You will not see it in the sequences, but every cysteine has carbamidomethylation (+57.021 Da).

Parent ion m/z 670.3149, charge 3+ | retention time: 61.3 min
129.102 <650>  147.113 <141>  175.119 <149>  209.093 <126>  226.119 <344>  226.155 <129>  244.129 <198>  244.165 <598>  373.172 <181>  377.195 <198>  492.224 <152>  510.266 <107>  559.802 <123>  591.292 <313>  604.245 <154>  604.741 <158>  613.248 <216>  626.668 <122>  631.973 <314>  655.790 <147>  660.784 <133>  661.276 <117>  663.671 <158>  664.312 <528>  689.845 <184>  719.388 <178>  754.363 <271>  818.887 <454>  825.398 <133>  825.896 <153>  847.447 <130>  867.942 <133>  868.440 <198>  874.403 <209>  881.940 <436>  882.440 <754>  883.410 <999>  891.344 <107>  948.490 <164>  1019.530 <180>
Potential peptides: {"DKEEEMEVATQKVDAMR": "almost certain, 99%"}
PTMs: none
Molecular formula: C81H137N23O32S2
Calculated mass: 2007.9241 Da
Explained intensity: 56%
Cleavages seen: 14 of 16
Measured neutral mass: 2007.923 Da
Stretches of unproven order: M6-E7, A15-M16
Peaks accounted for: 883.410: y15 2+ | 664.312: precursor-H2O 3+ | 818.887: y14 2+ | 226.119: b2-H2O | 631.973: y16 3+ | 591.292: y5 | 754.363: y13 2+ | 613.248: b5-H2O | 874.403: y15-H2O 2+ | 244.129: b2 | 377.195: y3 | 689.845: y12 2+ | 373.172: b3 | 1019.530: y9 | 719.388: y6 | 948.490: y8 | 492.224: y4 | 175.119: y1 | 847.447: y7 | 559.802: y10 2+ | 891.344: b7 | 510.266: y9 2+

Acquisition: Species of origin: Homo sapiens. Experimental condition: material: cultured breast cancer cells. Proteins were subjected to digestion with trypsin. Peptides were fragmented with HCD.